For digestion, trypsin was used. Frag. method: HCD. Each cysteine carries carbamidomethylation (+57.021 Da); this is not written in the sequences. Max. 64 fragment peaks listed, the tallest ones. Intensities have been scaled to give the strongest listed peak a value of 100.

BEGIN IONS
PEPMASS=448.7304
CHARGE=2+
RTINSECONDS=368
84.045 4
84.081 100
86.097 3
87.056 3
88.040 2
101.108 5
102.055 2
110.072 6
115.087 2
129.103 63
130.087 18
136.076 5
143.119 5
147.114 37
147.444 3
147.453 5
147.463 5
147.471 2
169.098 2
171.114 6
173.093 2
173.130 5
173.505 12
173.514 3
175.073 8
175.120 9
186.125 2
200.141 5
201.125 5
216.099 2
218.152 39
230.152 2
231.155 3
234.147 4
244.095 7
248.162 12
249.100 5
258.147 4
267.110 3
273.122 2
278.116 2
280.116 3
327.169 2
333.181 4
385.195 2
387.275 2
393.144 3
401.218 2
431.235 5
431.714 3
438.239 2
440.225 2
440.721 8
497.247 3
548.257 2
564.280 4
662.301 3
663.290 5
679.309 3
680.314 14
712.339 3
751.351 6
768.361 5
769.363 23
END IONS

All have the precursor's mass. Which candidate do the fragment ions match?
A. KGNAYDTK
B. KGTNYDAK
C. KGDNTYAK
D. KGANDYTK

Choose B, KGTNYDAK. In terms of matched b and y ions, the counts are 4 for A, 8 for B, 5 for C and 4 for D.

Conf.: confident, 99%
Peak labels:
mz,ion
84.081,immonium K-NH3
87.056,immonium N
88.040,immonium D
101.108,a1
129.103,y1-H2O
130.087,y1-NH3
136.076,immonium Y
147.114,y1
169.098,b2-NH3
186.125,b2
200.141,y2-H2O
201.125,y2-NH3
218.152,y2
273.122,internal GTN
333.181,y3
393.144,internal NYD
401.218,b4
564.280,b5
679.309,b6
768.361,y7